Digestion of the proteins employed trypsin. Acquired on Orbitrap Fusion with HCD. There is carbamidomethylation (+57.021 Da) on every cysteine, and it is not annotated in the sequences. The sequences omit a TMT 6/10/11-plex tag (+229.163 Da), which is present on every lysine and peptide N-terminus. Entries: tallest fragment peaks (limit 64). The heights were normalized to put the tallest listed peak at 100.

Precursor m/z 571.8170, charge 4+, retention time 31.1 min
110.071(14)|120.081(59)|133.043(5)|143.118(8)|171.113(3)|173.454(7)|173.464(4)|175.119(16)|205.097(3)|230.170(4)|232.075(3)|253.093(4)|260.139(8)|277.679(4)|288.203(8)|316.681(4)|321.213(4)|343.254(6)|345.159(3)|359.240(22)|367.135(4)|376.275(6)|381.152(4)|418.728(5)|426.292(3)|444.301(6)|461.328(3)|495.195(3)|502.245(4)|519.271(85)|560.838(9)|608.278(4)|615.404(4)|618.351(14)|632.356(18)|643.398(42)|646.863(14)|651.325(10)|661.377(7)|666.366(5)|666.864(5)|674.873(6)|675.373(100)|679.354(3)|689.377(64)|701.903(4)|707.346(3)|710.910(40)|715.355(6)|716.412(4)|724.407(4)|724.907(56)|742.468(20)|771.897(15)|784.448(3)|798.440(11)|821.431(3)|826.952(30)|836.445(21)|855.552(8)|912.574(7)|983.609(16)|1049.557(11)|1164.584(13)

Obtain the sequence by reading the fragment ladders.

At charge 4+, a precursor m/z of 571.8170 gives a neutral mass of 2283.239 Da.

y ions, from the C-terminus, starting at water plus a proton (19.018):
y1 175.119: +156.101 = R
y2 288.203: +113.084 = L/I
y3 359.240: +71.037 = A
y4 519.271: +160.031 = C(+57.02)
y5 632.356: +113.085 = L/I
y6 689.377: +57.021 = G
y7 836.445: +147.068 = F
y ion 1049.557: +213.112 = a gap that fits G + R, or N + V (order open)
y ion 1164.584: +115.027 = D
MH+ exceeds the last y ion by 1119.66, corresponding to an open gap

b ions, from the N-terminus, starting at a proton (1.007):
b1 343.254: +342.247 = L/I with the terminal +229.16
b2 444.301: +101.047 = T
b4 643.398: +199.097 = a gap that fits A + Q (order open)
b5 742.468: +99.070 = V
b6 855.552: +113.084 = L/I
b7 912.574: +57.022 = G
b8 983.609: +71.035 = A

Given the precursor mass, the b ion at 983.609 and the y ion at 1164.584 break bonds that are 137.06 apart: H

Sequence with mass gaps: LT<gap 199.097>VLGAHD<gap 213.112>FGLCALR. Any L could be I.

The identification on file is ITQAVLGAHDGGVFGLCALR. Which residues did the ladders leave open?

QA weighs 199.096, for the gap of 199.097.
GGV weighs 213.111, for the gap of 213.112.
Whole peptide: calculated 2283.236 Da, measured 2283.239.

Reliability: 99%
Peak assignments: b_12++ 675.373, y_4 519.271, y_6 689.377, imm(F) 120.081, b_13++ 724.907, b_4 643.398, b_15++ 826.952, y_3 359.240, y_7 836.445, b_5 742.468, y_5 632.356, b_8 983.609, y_1 175.119, y_15++ 771.897, b_10++ 618.351, b_11++ 646.863, imm(H) 110.071, y_11 1164.584, b_14++ 798.440, y_10 1049.557, y_12++ 651.325, b_9++ 560.838, y_2 288.203, int(AV-CO) 143.118, y_4++ 260.139, b_6 855.552, b_7 912.574, y_14++ 715.355, b_2 444.301, b_1 343.254, imm(C(cam)) 133.043, b_12-NH3++ 666.864, b_12-H2O++ 666.366, y_7++ 418.728, y_4-NH3 502.245, y_5++ 316.681, whole tag 230.170, int(HD) 253.093, int(HDGG) 367.135, a_4 615.404, int(GAHD) 381.152, b_2-H2O 426.292, int(CA) 232.075, int(FG) 205.097, int(AV) 171.113, y_16++ 821.431, int(LCA) 345.159